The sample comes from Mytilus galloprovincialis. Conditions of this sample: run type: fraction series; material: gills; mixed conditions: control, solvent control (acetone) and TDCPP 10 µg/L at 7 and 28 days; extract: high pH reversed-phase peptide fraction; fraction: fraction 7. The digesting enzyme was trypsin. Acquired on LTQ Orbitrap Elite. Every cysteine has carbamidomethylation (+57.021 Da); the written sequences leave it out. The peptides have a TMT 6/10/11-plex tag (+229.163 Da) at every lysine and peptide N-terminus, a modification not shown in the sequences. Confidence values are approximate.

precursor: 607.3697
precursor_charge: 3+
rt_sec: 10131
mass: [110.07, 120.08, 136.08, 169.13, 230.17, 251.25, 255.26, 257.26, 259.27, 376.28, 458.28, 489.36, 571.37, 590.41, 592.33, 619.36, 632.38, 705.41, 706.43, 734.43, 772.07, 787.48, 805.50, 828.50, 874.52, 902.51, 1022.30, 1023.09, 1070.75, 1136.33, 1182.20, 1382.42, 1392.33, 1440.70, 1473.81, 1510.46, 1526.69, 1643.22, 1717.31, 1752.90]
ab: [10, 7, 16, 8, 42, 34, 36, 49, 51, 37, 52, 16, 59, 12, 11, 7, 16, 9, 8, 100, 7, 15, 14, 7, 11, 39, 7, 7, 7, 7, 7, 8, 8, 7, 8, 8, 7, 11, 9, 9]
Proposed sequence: LDIYPAISQTIK (near certain, 99%)
Mods: only the fixed ones
Molecular formula: C79[13C]8H144N16[15N]2O23
Calculated monoisotopic mass: 1819.0861 Da
Matched intensity: 54%
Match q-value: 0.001
Taxon: Mytilus galloprovincialis
Residues whose order the peaks leave open: L1-D2, P5-A6, S8-Q9
Assigned peaks:
136.08 → imm. Y
230.17 → intact tag
376.28 → y1
458.28 → b2
489.36 → y2
571.37 → b3
590.41 → y3
706.43 → a4
734.43 → b4
787.48 → y5-H2O
805.50 → y5
874.52 → a6
902.51 → b6